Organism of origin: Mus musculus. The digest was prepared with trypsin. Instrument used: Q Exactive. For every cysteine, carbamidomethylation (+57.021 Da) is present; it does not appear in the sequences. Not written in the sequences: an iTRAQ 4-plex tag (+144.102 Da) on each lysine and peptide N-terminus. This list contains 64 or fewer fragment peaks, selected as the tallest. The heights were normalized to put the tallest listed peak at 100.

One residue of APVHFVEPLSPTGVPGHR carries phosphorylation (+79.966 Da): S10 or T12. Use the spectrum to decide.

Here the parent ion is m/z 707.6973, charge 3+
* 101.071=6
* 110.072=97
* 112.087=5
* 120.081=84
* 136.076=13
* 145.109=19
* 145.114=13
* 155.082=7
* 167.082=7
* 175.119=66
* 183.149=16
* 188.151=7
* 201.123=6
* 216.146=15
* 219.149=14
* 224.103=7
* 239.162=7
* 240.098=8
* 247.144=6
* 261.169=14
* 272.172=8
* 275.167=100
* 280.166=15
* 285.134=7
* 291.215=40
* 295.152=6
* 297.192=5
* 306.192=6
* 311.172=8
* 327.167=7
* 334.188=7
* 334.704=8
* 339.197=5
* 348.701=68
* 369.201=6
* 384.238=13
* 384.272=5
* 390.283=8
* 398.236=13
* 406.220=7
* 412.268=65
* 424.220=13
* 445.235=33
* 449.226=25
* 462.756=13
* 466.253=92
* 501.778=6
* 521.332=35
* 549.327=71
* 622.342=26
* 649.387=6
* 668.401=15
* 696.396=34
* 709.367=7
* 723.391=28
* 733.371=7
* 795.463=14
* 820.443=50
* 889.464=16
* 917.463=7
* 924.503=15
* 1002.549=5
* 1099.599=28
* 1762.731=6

Placement on S10 fits y7 at 723.391 and y8 at 820.443; placement on T12 does not. The position is S10, as in APVHFVEPLS(ph)PTGVPGHR.

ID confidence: 99%
Assigned peaks: 110.072 immonium H | 112.087 immonium R-NH3 | 120.081 immonium F | 145.109 cleaved tag | 155.082 internal-PG | 175.119 y1 | 188.151 a1 | 216.146 b1 | 219.149 internal-FV-CO | 247.144 internal-FV | 275.167 b4 2+ | 285.134 internal-HF | 295.152 y2-NH3 | 311.172 internal-GVPG | 334.188 internal-PVH | 348.701 b5 2+ | 369.201 y3 | 384.272 a3 | 398.236 b6 2+ | 412.268 b3 | 445.235 y9-H3PO4 2+ | 449.226 y4-NH3 | 462.756 b7 2+ | 466.253 y4 | 501.778 y10-H3PO4 2+ | 521.332 a4 | 549.327 b4 | 622.342 y6 | 668.401 a5 | 696.396 b5 | 709.367 internal-PVHFVE | 723.391 y7 | 795.463 b6 | 820.443 y8 | 889.464 y9-H3PO4 | 924.503 b7 | 1002.549 y10-H3PO4 | 1099.599 y11-H3PO4